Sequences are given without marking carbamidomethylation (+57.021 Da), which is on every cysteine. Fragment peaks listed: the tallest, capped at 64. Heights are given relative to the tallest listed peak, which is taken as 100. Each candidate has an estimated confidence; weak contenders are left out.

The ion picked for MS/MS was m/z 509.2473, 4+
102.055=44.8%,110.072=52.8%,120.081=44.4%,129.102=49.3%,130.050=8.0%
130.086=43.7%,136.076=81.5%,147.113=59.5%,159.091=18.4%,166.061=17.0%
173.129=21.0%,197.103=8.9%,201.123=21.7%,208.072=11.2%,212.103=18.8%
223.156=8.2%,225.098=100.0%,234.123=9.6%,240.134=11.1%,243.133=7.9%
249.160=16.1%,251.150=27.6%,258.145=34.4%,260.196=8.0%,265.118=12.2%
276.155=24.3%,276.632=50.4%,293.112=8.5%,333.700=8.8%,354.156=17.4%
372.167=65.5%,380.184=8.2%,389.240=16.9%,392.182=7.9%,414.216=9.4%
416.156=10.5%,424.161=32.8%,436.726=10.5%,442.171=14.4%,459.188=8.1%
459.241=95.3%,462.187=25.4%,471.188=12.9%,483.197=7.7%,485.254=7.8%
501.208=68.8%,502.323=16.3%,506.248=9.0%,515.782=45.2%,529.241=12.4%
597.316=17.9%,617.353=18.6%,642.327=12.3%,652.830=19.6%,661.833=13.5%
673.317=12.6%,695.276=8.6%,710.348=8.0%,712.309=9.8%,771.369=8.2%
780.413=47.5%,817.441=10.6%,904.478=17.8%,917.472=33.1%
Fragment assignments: Imm-E (102.055); Imm-H (110.072); Imm-F (120.081); y1-H2O (129.102); y1-NH3 (130.086); Imm-Y (136.076); y1 (147.113); a2 (197.103); internal PN (212.103); internal IH-CO (223.156); b2 (225.098); internal LE (243.133); internal IH (251.150); y2-H2O (258.145); internal EY-CO (265.118); y2 (276.155); internal EY (293.112); b3-H2O (354.156); b3 (372.167); y3 (389.240); internal YDL (392.182); internal YIH (414.216); internal HYD (416.156); y7(2+) (459.241); b4-H2O (483.197); b4 (501.208); y4 (502.323); y8(2+) (515.782); internal IHYD (529.241); y9(2+) (597.316); y5 (617.353); y10-H2O(2+) (652.830); y10(2+) (661.833); b6-NH3 (695.276); y11-NH3(2+) (710.348); b6 (712.309); y6 (780.413); y7 (917.472)
Sequences that fit:
* SHFEPNEYIHYDLLEK [high]
Modifications: none; Chemical formula: C94H132N22O29; Theoretical neutral mass: 2032.9531 Da; Mass error: +3.5 ppm; Explained intensity: 75%; Cleavages seen: 13 of 15; Protein: Aconitate hydratase, mitochondrial (ACO2, Q99798); Protein positions: 35-50; Protein's organism: Homo sapiens; Residues the ladder does not order: S1-H2, P5-N6

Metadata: Organism(s): Homo sapiens. Recorded for this sample: material: colorectal tissue, microdissected cells (FFPE); clinical group: adenoma. MS/MS fragmentation: HCD.